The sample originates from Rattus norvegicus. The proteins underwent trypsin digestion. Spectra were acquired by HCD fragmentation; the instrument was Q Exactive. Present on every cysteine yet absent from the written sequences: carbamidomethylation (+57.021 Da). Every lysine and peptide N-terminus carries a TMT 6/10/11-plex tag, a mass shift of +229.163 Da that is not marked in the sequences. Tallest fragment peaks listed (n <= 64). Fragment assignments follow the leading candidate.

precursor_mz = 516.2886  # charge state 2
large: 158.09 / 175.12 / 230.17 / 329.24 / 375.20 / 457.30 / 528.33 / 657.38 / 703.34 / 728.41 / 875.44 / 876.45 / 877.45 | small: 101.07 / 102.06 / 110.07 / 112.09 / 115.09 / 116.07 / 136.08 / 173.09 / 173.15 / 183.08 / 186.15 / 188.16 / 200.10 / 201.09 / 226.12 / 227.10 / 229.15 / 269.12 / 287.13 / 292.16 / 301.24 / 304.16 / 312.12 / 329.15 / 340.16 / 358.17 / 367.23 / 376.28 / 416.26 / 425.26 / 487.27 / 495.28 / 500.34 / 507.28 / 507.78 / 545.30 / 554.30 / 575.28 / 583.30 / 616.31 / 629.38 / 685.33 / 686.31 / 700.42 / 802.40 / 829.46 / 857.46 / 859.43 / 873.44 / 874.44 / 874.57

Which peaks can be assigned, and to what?
y1 at 175.12 | y2 at 304.16 | y3 at 375.20 | y5 at 575.28 | y6 at 703.34 | b1 at 329.24 | b2 at 457.30 | b3 at 528.33 | b4 at 657.38 | b5 at 728.41 | b6 at 857.46 | y1-NH3 at 158.09 | y2-NH3 at 287.13 | y3-NH3 at 358.17 | y6-H2O at 685.33 | y6-NH3 at 686.31 | a1 at 301.24 | a3 at 500.34 | a4 at 629.38 | a5 at 700.42 | a6 at 829.46 | parent-H2O^2 at 507.28 | parent-NH3^2 at 507.78 | int. AE-CO at 173.09 | int. AE-H2O at 183.08 | int. QA at 200.10 | int. AE at 201.09 | int. QAE at 329.15 | Imm-Q at 101.07 | Imm-E at 102.06 | Imm-R-NH3 at 112.09 | tag ion at 230.17

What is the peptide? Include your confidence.
#1 VQAEAER | 99%